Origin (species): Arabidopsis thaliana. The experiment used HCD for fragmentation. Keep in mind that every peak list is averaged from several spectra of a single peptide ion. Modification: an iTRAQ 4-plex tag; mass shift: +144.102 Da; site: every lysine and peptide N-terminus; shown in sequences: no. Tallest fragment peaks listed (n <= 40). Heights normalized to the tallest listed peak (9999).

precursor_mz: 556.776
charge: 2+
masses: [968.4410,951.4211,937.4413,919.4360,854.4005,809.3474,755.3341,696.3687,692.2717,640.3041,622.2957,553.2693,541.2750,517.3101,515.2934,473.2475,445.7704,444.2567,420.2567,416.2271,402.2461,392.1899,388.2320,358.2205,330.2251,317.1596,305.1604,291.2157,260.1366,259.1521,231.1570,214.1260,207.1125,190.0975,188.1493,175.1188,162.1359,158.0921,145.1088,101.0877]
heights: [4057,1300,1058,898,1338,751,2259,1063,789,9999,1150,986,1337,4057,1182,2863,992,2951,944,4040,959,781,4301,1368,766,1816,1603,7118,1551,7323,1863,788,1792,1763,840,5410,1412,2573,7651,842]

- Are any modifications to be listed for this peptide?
  No, none.

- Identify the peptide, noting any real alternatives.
  NVDSGSSFR 0.99

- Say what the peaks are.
  175.1188 (y(1) +R), 553.2693 (y(5)), 640.3041 (y(6) +S), 755.3341 (y(7) +D), 854.4005 (y(8) +V), 259.1521 (b(1) +N), 358.2205 (b(2) +V), 473.2475 (b(3) +D), 158.0921 (y(1)-NH3), 305.1604 (y(2)-NH3), 392.1899 (y(3)-NH3), 622.2957 (y(6)-H2O), 231.1570 (a(1)), 330.2251 (a(2)), 145.1088 (whole tag)

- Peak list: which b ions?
  b1, b2 and b3.

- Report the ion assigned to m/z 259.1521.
  m/z 259.1521 is labelled b(1), which refers to the first residue (N), charge 1+.